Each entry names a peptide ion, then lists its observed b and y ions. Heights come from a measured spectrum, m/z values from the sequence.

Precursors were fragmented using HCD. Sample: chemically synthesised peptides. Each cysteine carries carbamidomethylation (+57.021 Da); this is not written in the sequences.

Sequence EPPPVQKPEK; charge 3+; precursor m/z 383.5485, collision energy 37
	825.483 (rel. 0.31) (y7)
	776.430 (rel. 0.05) (b7)
	728.430 (rel. 0.31) (y6)
	629.362 (rel. 0.27) (y5)
	501.303 (rel. 0.25) (y4)
	461.771 (rel. 0.17) (y8++)
	437.245 (rel. 0.01) (b8++)
	413.245 (rel. 0.38) (y7++)
	388.719 (rel. 0.02) (b7++)
	373.208 (rel. 1.00) (y3)
	364.719 (rel. 0.03) (y6++)
	324.155 (rel. 0.01) (b3)
	276.155 (rel. 0.11) (y2)
	227.103 (rel. 0.26) (b2)
	187.108 (rel. 0.01) (y3++)
	147.113 (rel. 0.27) (y1)

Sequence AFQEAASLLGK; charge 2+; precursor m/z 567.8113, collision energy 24
	916.510 (rel. 0.71) (y9)
	788.451 (rel. 1.00) (y8)
	705.320 (rel. 0.07) (b7)
	659.409 (rel. 0.63) (y7)
	618.288 (rel. 0.06) (b6)
	588.372 (rel. 0.42) (y6)
	547.251 (rel. 0.10) (b5)
	532.293 (rel. 0.29) (y10++)
	517.334 (rel. 0.29) (y5)
	476.214 (rel. 0.17) (b4)
	458.759 (rel. 0.98) (y9++)
	430.302 (rel. 0.07) (y4)
	347.171 (rel. 0.38) (b3)
	317.218 (rel. 0.15) (y3)
	219.113 (rel. 0.56) (b2)
	204.134 (rel. 0.30) (y2)
	147.113 (rel. 0.20) (y1)

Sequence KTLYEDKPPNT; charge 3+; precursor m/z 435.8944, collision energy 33
	878.462 (rel. 0.10) (b7)
	750.367 (rel. 0.17) (b6)
	671.336 (rel. 0.17) (y6)
	635.340 (rel. 0.12) (b5)
	556.309 (rel. 0.11) (y5)
	506.297 (rel. 0.47) (b4)
	428.214 (rel. 0.73) (y4)
	343.234 (rel. 0.43) (b3)
	331.161 (rel. 0.09) (y3)
	230.150 (rel. 0.21) (b2)
	120.066 (rel. 1.00) (y1)

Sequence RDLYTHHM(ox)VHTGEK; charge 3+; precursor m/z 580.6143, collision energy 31
	954.446 (rel. 0.12) (y8)
	817.387 (rel. 0.33) (y7)
	797.365 (rel. 0.40) (b13++)
	786.389 (rel. 1.00) (b6)
	670.352 (rel. 0.16) (y6)
	653.809 (rel. 0.19) (b10++)
	649.330 (rel. 0.22) (b5)
	585.280 (rel. 0.27) (b9++)
	571.283 (rel. 0.31) (y5)
	535.745 (rel. 0.22) (b8++)
	477.727 (rel. 0.63) (y8++)
	462.228 (rel. 0.34) (b7++)
	434.225 (rel. 0.20) (y4)
	393.698 (rel. 0.24) (b6++)
	333.177 (rel. 0.18) (y3)
	272.135 (rel. 0.12) (b2)
	147.113 (rel. 0.42) (y1)

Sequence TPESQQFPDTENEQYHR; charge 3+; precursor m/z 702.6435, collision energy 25
	1288.555 (rel. 0.20) (y10)
	1260.538 (rel. 0.03) (b11)
	1191.503 (rel. 0.05) (y9)
	1131.495 (rel. 0.03) (b10)
	1076.476 (rel. 0.09) (y8)
	1030.448 (rel. 0.19) (b9)
	1002.938 (rel. 0.05) (y16++)
	975.428 (rel. 0.10) (y7)
	966.406 (rel. 0.06) (b16++)
	954.411 (rel. 0.41) (y15++)
	889.890 (rel. 0.56) (y14++)
	846.385 (rel. 0.45) (y6)
	846.374 (rel. 0.45) (y13++)
	818.368 (rel. 0.47) (b7)
	782.345 (rel. 0.29) (y12++)
	732.342 (rel. 0.13) (y5)
	718.315 (rel. 0.60) (y11++)
	671.299 (rel. 0.44) (b6)
	644.781 (rel. 1.00) (y10++)
	603.300 (rel. 0.22) (y4)
	596.255 (rel. 0.02) (y9++)
	543.241 (rel. 0.13) (b5)
	538.741 (rel. 0.43) (y8++)
	488.218 (rel. 0.03) (y7++)
	475.241 (rel. 0.19) (y3)
	423.696 (rel. 0.20) (y6++)
	415.182 (rel. 0.13) (b4)
	366.675 (rel. 0.02) (y5++)
	328.150 (rel. 0.20) (b3)
	312.178 (rel. 0.15) (y2)
	302.154 (rel. 0.02) (y4++)
	199.108 (rel. 0.23) (b2)
	175.119 (rel. 0.18) (y1)

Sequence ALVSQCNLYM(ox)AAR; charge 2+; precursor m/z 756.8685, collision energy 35
	1328.609 (rel. 0.05) (y11)
	1229.540 (rel. 0.33) (y10)
	1142.508 (rel. 0.08) (y9)
	1014.450 (rel. 0.36) (y8)
	854.419 (rel. 0.18) (y7)
	740.376 (rel. 0.16) (y6)
	627.292 (rel. 0.36) (y5)
	507.728 (rel. 0.03) (y8++)
	464.229 (rel. 0.18) (y4)
	317.193 (rel. 0.19) (y3)
	284.197 (rel. 0.18) (b3)
	246.156 (rel. 0.09) (y2)
	185.128 (rel. 1.00) (b2)
	175.119 (rel. 0.24) (y1)

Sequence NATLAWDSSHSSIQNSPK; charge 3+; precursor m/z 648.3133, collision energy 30
	1543.714 (rel. 0.01) (y14)
	1286.597 (rel. 0.07) (y12)
	1171.570 (rel. 0.09) (y11)
	1084.538 (rel. 0.07) (y10)
	997.506 (rel. 0.10) (y9)
	914.945 (rel. 0.14) (y17++)
	879.426 (rel. 0.85) (y16++)
	860.447 (rel. 0.16) (y8)
	828.902 (rel. 0.70) (y15++)
	772.362 (rel. 1.00) (b7)
	772.360 (rel. 1.00) (y14++)
	736.842 (rel. 0.61) (y13++)
	686.383 (rel. 0.04) (y6)
	643.802 (rel. 0.20) (y12++)
	586.289 (rel. 0.15) (y11++)
	573.299 (rel. 0.08) (y5)
	542.773 (rel. 0.01) (y10++)
	499.257 (rel. 0.05) (y9++)
	471.256 (rel. 0.02) (b5)
	445.241 (rel. 0.05) (y4)
	400.219 (rel. 0.01) (b4)
	331.198 (rel. 0.06) (y3)
	287.135 (rel. 0.13) (b3)
	244.166 (rel. 0.23) (y2)
	186.087 (rel. 0.41) (b2)
	147.113 (rel. 0.06) (y1)

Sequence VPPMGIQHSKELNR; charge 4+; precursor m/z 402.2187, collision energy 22
	883.474 (rel. 0.01) (y7)
	746.416 (rel. 0.01) (y6)
	705.370 (rel. 0.03) (y12++)
	659.383 (rel. 0.01) (y5)
	656.843 (rel. 0.13) (y11++)
	595.327 (rel. 0.01) (b6)
	591.323 (rel. 0.20) (y10++)
	562.812 (rel. 0.01) (y9++)
	506.270 (rel. 0.02) (y8++)
	502.933 (rel. 0.45) (y13+++)
	482.243 (rel. 0.01) (b5)
	474.242 (rel. 0.01) (b9++)
	470.582 (rel. 1.00) (y12+++)
	442.241 (rel. 0.06) (y7++)
	438.231 (rel. 0.01) (y11+++)
	425.222 (rel. 0.01) (b4)
	394.551 (rel. 0.01) (y10+++)
	373.711 (rel. 0.03) (y6++)
	330.195 (rel. 0.01) (y5++)
	295.163 (rel. 0.01) (y7+++)
	289.162 (rel. 0.01) (y2)
	197.128 (rel. 0.08) (b2)
	175.119 (rel. 0.01) (y1)

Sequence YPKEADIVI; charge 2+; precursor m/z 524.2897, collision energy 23
	916.477 (rel. 0.50) (b8)
	884.509 (rel. 0.02) (y8)
	817.409 (rel. 1.00) (b7)
	787.456 (rel. 0.01) (y7)
	704.325 (rel. 0.10) (b6)
	589.298 (rel. 0.01) (b5)
	518.261 (rel. 0.01) (b4)
	458.742 (rel. 0.30) (b8++)
	442.758 (rel. 0.02) (y8++)
	409.208 (rel. 0.18) (b7++)
	389.218 (rel. 0.01) (b3)
	352.666 (rel. 0.01) (b6++)
	261.123 (rel. 0.01) (b2)
	231.170 (rel. 0.22) (y2)
	132.102 (rel. 0.27) (y1)

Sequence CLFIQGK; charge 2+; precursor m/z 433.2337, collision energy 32
	705.429 (rel. 0.19) (y6)
	592.345 (rel. 1.00) (y5)
	534.274 (rel. 0.02) (b4)
	445.277 (rel. 0.40) (y4)
	421.190 (rel. 0.24) (b3)
	332.193 (rel. 0.59) (y3)
	296.676 (rel. 0.03) (y5++)
	274.122 (rel. 0.36) (b2)
	204.134 (rel. 0.39) (y2)
	147.113 (rel. 0.16) (y1)

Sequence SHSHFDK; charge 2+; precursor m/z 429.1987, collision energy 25
	770.358 (rel. 0.01) (y6)
	711.284 (rel. 0.31) (b6)
	633.299 (rel. 1.00) (y5)
	596.258 (rel. 0.08) (b5)
	546.267 (rel. 0.17) (y4)
	449.189 (rel. 0.11) (b4)
	409.208 (rel. 0.27) (y3)
	385.683 (rel. 0.43) (y6++)
	356.146 (rel. 0.17) (b6++)
	312.130 (rel. 0.11) (b3)
	262.140 (rel. 0.17) (y2)
	225.098 (rel. 0.98) (b2)
	147.113 (rel. 0.35) (y1)

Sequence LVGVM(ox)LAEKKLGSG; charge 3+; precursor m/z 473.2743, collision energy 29
	1049.566 (rel. 0.02) (y10)
	902.531 (rel. 0.06) (y9)
	789.446 (rel. 0.10) (y8)
	718.409 (rel. 0.06) (y7)
	700.406 (rel. 0.01) (b7)
	652.866 (rel. 0.27) (y13++)
	603.332 (rel. 1.00) (y12++)
	589.367 (rel. 0.04) (y6)
	574.821 (rel. 0.04) (y11++)
	543.323 (rel. 0.02) (b10++)
	525.287 (rel. 0.19) (y10++)
	516.285 (rel. 0.01) (b5)
	461.272 (rel. 0.04) (y5)
	451.769 (rel. 0.01) (y9++)
	395.227 (rel. 0.01) (y8++)
	333.177 (rel. 0.01) (y4)
	270.181 (rel. 0.01) (b3)
	220.093 (rel. 0.01) (y3)
	213.160 (rel. 0.12) (b2)
	163.071 (rel. 0.01) (y2)

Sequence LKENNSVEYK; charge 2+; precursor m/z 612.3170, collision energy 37
	982.448 (rel. 1.00) (y8)
	914.458 (rel. 0.12) (b8)
	853.405 (rel. 0.41) (y7)
	739.362 (rel. 0.18) (y6)
	625.319 (rel. 0.20) (y5)
	555.775 (rel. 0.51) (y9++)
	538.287 (rel. 0.15) (y4)
	439.219 (rel. 0.35) (y3)
	371.229 (rel. 0.21) (b3)
	310.176 (rel. 0.97) (y2)
	242.186 (rel. 0.25) (b2)
	147.113 (rel. 0.63) (y1)